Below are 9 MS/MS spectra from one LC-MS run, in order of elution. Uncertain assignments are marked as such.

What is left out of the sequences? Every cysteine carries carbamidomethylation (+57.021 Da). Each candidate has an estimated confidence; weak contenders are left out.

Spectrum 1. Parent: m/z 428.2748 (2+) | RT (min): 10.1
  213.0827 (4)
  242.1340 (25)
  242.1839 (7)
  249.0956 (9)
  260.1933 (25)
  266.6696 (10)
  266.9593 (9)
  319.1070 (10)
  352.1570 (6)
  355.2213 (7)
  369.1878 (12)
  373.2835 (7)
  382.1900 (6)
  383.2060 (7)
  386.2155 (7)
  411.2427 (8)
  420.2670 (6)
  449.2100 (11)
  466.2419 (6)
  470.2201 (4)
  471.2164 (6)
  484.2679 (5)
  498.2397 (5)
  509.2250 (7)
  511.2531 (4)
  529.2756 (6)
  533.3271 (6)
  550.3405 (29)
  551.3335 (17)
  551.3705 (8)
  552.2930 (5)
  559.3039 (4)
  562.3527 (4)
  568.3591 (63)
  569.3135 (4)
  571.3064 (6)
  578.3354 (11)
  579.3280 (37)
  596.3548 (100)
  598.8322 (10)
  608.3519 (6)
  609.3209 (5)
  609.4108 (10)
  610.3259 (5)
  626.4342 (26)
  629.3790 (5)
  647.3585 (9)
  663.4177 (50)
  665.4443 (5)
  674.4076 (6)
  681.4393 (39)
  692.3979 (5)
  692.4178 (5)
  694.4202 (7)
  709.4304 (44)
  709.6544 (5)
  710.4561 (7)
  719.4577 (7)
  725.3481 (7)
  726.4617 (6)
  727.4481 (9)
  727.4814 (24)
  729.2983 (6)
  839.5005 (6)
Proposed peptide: QTRPILK (strong, 85%)
Explained intensity: 56% | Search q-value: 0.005
Peaks accounted for: 242.13 -> b(4)++, 242.18 -> y(2)-H2O, 260.19 -> y(2), 355.22 -> b(6)++, 369.19 -> b(3)-NH3, 373.28 -> y(3), 386.22 -> b(3), 466.24 -> b(4)-NH3, 568.36 -> a(5), 578.34 -> b(5)-H2O, 579.33 -> b(5)-NH3, 596.35 -> b(5), 609.41 -> y(5)-NH3, 626.43 -> y(5), 681.44 -> a(6), 692.42 -> b(6)-NH3, 709.43 -> b(6), 710.46 -> y(6)-NH3, 727.48 -> y(6)

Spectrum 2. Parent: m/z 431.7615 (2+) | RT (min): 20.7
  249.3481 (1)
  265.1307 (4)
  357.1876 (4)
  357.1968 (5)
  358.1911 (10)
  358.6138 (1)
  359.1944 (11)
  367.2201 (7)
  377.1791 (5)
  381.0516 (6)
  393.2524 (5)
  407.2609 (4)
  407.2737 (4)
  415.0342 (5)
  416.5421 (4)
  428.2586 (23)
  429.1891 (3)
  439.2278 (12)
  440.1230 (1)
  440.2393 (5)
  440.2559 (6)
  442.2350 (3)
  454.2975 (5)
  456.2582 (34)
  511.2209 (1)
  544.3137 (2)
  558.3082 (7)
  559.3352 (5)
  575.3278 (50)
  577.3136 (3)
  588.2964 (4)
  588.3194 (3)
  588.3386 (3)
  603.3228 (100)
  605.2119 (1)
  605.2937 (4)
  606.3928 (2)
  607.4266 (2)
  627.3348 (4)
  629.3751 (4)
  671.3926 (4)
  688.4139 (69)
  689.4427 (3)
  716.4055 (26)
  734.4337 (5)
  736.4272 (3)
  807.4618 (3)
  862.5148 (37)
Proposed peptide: unidentified

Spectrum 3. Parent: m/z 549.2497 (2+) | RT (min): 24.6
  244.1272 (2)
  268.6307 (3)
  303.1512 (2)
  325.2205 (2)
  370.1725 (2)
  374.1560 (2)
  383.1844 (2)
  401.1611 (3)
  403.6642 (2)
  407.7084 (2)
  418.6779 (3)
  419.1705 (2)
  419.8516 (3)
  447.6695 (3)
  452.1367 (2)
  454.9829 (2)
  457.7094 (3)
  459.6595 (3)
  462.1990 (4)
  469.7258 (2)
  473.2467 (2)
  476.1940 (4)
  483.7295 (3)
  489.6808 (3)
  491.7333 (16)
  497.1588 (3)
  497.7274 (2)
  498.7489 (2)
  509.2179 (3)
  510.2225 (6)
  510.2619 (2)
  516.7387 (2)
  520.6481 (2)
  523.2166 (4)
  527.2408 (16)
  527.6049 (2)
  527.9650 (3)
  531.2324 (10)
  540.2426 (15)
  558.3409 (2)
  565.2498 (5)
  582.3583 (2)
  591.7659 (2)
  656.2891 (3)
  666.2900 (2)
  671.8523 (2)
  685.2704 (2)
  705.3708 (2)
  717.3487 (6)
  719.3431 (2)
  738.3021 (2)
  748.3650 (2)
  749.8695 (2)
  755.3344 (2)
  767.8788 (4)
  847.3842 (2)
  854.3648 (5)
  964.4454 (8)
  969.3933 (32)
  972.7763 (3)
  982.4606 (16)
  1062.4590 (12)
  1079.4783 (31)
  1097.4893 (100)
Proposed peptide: unknown

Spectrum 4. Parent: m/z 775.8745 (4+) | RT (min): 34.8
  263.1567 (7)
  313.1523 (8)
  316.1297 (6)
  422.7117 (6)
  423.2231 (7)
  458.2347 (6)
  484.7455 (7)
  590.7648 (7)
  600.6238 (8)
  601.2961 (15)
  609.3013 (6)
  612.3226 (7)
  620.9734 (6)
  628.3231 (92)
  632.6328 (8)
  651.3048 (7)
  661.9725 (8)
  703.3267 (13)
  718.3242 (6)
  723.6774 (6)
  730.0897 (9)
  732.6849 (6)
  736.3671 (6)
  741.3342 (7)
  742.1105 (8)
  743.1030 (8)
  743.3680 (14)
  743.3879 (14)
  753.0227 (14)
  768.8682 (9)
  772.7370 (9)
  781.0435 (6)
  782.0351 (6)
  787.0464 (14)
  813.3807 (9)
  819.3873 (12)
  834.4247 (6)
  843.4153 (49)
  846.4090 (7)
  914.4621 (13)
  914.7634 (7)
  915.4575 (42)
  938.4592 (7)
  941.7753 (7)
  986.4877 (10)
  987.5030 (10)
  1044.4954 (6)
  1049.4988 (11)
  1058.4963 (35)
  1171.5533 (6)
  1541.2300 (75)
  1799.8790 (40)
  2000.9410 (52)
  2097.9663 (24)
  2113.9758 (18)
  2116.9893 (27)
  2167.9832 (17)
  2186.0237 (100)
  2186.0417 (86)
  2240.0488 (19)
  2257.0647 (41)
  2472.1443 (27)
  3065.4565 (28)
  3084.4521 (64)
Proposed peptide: unidentified

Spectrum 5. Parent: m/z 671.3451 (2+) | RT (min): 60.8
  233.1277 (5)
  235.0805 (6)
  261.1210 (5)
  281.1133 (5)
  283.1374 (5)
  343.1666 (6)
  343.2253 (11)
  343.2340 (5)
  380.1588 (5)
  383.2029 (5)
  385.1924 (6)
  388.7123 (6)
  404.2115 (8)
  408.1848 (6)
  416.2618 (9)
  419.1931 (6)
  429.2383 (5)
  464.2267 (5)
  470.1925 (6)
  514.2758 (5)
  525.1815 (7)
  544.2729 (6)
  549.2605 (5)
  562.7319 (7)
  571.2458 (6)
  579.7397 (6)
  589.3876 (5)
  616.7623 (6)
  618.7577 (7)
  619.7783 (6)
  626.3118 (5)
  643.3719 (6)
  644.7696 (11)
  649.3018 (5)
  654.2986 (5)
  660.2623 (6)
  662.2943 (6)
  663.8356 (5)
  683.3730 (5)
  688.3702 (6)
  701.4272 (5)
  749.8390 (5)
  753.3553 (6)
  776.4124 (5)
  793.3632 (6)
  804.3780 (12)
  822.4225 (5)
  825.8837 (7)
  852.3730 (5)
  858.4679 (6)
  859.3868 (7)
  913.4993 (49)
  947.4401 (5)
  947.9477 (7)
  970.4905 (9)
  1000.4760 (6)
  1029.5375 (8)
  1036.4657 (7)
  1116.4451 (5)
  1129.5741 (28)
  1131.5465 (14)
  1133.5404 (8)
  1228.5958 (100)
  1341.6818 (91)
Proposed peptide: IPYFNYSNPVK (weak, 55%)
Peaks accounted for: 343.23 -> y(3), 804.38 -> y(7)-NH3, 1131.55 -> y(9), 1228.60 -> y(10), 1341.68 -> precursor

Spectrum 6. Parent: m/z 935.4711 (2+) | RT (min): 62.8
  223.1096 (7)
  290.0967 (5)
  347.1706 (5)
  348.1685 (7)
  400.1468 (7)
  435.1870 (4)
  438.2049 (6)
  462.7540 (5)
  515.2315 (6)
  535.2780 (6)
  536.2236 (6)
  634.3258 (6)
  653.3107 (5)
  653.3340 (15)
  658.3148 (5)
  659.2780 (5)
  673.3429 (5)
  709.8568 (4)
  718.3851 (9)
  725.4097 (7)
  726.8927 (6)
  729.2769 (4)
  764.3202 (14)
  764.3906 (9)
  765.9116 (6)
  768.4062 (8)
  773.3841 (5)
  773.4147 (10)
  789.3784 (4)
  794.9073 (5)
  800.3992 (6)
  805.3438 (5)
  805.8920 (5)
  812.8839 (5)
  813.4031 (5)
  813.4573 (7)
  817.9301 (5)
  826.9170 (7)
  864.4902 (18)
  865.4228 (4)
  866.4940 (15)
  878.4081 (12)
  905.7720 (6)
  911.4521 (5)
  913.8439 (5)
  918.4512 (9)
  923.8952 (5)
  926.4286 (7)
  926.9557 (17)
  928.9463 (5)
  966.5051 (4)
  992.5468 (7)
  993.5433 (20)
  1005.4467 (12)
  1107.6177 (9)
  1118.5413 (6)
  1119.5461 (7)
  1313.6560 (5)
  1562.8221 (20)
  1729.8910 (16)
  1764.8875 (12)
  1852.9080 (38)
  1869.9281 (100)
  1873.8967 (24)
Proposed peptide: unknown
Some peaks fit a peptide that may have been co-isolated: SNHVTIVLGAINNTQSNS (2+, m/z 934.97): 435.19 -> y(4), 764.32 -> y(7), 864.49 -> b(8), 992.55 -> b(10), 1118.54 -> y(11), 1562.82 -> b(15)

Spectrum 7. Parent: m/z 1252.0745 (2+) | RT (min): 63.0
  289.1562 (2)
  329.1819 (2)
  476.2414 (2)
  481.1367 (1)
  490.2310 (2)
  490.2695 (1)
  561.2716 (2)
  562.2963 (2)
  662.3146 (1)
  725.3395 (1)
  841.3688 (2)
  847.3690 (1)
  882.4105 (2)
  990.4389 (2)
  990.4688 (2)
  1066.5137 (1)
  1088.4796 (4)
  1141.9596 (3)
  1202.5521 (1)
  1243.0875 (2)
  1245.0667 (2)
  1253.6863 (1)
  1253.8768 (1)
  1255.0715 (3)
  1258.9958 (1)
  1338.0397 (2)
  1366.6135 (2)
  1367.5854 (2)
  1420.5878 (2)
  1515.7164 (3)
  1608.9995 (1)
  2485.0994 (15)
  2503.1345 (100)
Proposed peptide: none found

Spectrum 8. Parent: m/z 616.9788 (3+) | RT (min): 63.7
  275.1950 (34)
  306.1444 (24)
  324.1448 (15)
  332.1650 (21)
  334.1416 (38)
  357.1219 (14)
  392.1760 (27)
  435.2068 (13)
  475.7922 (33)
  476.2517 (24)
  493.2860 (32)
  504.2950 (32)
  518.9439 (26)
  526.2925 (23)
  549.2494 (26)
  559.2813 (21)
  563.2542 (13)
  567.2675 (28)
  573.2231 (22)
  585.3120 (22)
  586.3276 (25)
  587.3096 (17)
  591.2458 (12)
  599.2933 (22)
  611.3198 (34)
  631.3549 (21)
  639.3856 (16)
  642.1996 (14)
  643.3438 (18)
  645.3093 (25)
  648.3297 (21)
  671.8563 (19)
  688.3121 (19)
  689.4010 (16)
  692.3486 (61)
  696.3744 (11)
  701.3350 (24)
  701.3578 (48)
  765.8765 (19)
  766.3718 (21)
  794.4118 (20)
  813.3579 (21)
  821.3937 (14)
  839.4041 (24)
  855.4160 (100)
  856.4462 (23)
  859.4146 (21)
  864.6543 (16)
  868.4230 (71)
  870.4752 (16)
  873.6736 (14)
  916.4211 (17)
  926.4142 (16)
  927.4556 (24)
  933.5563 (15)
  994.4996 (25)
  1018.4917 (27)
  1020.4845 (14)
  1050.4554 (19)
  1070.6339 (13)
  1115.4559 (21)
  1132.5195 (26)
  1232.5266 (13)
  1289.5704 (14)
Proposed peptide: no reliable match

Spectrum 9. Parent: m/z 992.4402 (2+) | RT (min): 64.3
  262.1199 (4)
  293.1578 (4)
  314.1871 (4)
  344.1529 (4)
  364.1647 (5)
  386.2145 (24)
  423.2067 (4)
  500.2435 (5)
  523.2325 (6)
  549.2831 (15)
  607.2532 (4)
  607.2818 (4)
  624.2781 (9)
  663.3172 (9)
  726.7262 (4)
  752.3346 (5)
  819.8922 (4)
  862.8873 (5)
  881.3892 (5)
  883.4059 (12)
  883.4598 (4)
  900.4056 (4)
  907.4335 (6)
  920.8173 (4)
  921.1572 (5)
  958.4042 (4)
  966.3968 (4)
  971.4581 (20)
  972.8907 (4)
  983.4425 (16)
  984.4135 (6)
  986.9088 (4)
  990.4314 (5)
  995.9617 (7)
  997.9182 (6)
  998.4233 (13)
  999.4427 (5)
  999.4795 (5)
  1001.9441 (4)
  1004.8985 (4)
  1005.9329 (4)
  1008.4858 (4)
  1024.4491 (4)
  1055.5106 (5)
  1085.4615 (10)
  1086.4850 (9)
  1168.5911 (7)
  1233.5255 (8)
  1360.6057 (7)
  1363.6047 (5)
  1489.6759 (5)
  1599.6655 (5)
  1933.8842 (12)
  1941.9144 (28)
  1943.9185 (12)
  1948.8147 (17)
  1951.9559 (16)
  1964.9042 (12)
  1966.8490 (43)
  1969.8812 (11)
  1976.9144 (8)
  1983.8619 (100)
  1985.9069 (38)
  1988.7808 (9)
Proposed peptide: none found

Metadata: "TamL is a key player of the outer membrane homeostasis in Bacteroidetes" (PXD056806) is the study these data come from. Material from Flavobacterium johnsoniae was analysed. Sample details: medium: CYE medium. Proteins were proteolysed with trypsin. Run on timsTOF Pro.